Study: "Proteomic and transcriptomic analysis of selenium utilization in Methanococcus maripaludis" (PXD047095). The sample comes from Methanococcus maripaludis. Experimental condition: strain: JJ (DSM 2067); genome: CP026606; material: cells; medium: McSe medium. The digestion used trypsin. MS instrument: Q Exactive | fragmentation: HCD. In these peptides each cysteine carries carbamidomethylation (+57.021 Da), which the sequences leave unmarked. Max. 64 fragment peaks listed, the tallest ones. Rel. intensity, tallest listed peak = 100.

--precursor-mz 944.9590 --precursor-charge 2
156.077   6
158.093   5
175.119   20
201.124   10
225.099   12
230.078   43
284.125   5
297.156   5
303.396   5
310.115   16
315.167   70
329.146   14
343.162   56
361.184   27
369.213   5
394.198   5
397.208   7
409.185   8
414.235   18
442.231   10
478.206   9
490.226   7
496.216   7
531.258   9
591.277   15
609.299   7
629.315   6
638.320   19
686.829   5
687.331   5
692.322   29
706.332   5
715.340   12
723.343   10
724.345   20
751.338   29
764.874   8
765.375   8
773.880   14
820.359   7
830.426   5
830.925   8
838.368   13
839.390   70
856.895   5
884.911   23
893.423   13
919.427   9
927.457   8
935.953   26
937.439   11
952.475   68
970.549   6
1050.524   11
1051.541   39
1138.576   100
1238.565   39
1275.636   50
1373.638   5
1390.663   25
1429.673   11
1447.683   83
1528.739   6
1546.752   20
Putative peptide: GGDIVGDHSVIFTTEGER (99%)
Monoisotopic mass: 1887.8963 Da
Error: +3.8 ppm
Bond coverage: 14 of 17
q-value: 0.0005
From protein: 4-hydroxy-tetrahydrodipicolinate reductase (dapB, Q6LYR5)
Measured neutral mass: 1887.903 Da
Order not fixed by the main ion series: G1-D3, G16-E17
Peaks accounted for: 1138.576 = y(10), 1447.683 = y(13), 315.167 = a(4), 839.390 = y(7), 952.475 = y(8), 343.162 = b(4), 1275.636 = y(11), 230.078 = b(3), 1051.541 = y(9), 751.338 = b(8), 692.322 = y(6), 361.184 = y(3), 935.953 = p-H2O^2+, 1390.663 = y(12), 175.119 = y(1), 1546.752 = y(14), 724.345 = y(13)^2+, 638.320 = y(11)^2+, 414.235 = a(5), 310.115 = internal GDH, 591.277 = y(5), 773.880 = y(14)^2+, 838.368 = b(9), 715.340 = y(13)-H2O^2+, 225.099 = internal HS, 1050.524 = b(11), 937.439 = b(10), 1429.673 = y(13)-H2O, 723.343 = a(8), 442.231 = b(5), 919.427 = b(10)-H2O, 409.185 = internal VGDH, 765.375 = b(15)^2+ M+1, 830.925 = y(15)^2+ M+1, 764.874 = b(15)^2+, 490.226 = y(4), 820.359 = b(9)-H2O, 629.315 = y(11)-H2O^2+, 1528.739 = b(15), 1373.638 = y(12)-NH3, 687.331 = y(12)-H2O^2+ M+1, 158.093 = y(1)-NH3, 686.829 = y(12)-H2O^2+, 830.426 = y(15)^2+